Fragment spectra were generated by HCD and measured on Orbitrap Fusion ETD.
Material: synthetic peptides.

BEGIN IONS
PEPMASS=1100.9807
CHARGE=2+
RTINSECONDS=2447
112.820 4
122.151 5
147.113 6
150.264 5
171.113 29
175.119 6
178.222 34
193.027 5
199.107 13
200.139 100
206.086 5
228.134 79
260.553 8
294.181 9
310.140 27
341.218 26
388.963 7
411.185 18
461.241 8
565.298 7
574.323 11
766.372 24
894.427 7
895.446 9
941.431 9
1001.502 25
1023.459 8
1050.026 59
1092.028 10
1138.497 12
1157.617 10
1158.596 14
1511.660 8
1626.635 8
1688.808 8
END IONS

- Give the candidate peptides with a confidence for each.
  1) NIISFDDEEDEQNSGDVFK (99%)

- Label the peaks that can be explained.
  147.113 (y1), 294.181 (y2), 565.298 (y5), 766.372 (y7), 894.427 (y8), 1138.497 (y10), 1626.635 (y14), 228.134 (b2), 341.218 (b3), 200.139 (a2)

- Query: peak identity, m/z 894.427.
  Assignment for m/z 894.427: y8, i.e. the last 8 residues (QNSGDVFK), charge 1+.